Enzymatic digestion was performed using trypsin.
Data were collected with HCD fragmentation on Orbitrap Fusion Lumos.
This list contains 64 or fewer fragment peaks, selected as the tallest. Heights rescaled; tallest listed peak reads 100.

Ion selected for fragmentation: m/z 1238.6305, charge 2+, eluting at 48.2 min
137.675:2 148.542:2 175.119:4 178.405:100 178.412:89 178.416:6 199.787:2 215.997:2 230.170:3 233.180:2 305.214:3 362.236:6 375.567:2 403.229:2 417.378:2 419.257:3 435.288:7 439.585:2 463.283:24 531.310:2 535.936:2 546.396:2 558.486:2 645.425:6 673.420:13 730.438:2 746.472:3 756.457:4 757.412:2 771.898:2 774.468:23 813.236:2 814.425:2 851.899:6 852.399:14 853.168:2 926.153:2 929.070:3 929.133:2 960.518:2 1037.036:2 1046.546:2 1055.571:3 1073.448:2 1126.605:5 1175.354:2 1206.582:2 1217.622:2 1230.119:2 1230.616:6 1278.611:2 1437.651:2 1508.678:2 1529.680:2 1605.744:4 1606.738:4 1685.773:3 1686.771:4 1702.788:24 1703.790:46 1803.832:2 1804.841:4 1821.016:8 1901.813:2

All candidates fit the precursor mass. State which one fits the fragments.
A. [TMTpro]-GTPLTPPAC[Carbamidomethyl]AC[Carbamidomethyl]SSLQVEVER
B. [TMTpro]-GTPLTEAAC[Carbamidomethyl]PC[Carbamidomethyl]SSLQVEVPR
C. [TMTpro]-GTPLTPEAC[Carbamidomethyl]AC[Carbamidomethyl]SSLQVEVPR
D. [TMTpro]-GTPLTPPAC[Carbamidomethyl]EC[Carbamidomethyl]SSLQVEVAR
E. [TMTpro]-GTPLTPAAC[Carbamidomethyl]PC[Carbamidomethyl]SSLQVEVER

Result: A, [TMTpro]-GTPLTPPAC[Carbamidomethyl]AC[Carbamidomethyl]SSLQVEVER. Matches among the b and y ions: 14 for A, 8 for B, 9 for C, 11 for D and 12 for E.

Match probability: 99%
Peak assignments:
m/z 175.12: y1
m/z 305.21: whole tag
m/z 362.24: b1
m/z 403.23: y3
m/z 435.29: a2
m/z 463.28: b2
m/z 645.43: a4
m/z 673.42: b4
m/z 746.47: a5
m/z 756.46: b5-H2O
m/z 774.47: b5
m/z 851.90: y15²⁺
m/z 1046.55: y9
m/z 1206.58: y10
m/z 1230.12: precursor-NH3²⁺
m/z 1230.62: precursor-NH3²⁺ isotope
m/z 1437.65: y12
m/z 1508.68: y13
m/z 1605.74: y14
m/z 1606.74: y14 isotope
m/z 1685.77: y15-NH3
m/z 1686.77: y15-NH3 isotope
m/z 1702.79: y15
m/z 1703.79: y15 isotope
m/z 1803.83: y16
m/z 1804.84: y16 isotope